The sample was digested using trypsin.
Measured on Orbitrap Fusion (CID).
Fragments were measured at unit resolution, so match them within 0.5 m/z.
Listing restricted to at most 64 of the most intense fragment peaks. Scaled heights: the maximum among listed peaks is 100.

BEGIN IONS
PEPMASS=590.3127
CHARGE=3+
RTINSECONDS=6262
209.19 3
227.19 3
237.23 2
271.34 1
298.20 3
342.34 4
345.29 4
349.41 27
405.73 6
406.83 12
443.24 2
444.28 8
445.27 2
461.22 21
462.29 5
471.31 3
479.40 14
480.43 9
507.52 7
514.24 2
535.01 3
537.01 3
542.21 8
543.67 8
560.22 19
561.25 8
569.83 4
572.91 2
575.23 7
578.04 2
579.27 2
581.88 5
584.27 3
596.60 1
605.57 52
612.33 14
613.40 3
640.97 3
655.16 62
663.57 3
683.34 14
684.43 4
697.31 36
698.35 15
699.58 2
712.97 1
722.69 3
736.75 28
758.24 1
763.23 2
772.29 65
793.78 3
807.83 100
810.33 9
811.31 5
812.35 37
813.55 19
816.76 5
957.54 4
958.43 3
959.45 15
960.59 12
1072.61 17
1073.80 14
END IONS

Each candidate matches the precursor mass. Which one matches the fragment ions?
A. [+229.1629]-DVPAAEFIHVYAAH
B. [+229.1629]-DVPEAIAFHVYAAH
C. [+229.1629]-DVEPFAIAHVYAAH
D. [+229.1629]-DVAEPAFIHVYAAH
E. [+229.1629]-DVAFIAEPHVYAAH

The answer is A.

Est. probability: 99%
Fragment annotation: 227.19 (y2) | 298.20 (y3) | 345.29 (b1) | 349.41 (y6++) | 405.73 (y7++) | 406.83 (b6++) | 444.28 (b2) | 445.27 (b2 isotope) | 461.22 (y4) | 462.29 (y4 isotope) | 471.31 (b7-H2O++) | 479.40 (y8++) | 542.21 (y5-H2O) | 543.67 (y9++) | 560.22 (y5) | 561.25 (y5 isotope) | 579.27 (y10++) | 605.57 (b9++) | 612.33 (b4) | 613.40 (b4 isotope) | 655.16 (b10++) | 683.34 (b5) | 684.43 (b5 isotope) | 697.31 (y6) | 698.35 (y6 isotope) | 736.75 (b11++) | 772.29 (b12++) | 807.83 (b13++) | 810.33 (y7) | 811.31 (y7 isotope) | 812.35 (b6) | 813.55 (b6 isotope) | 957.54 (y8) | 958.43 (y8 isotope) | 959.45 (b7) | 960.59 (b7 isotope) | 1072.61 (b8) | 1073.80 (b8 isotope)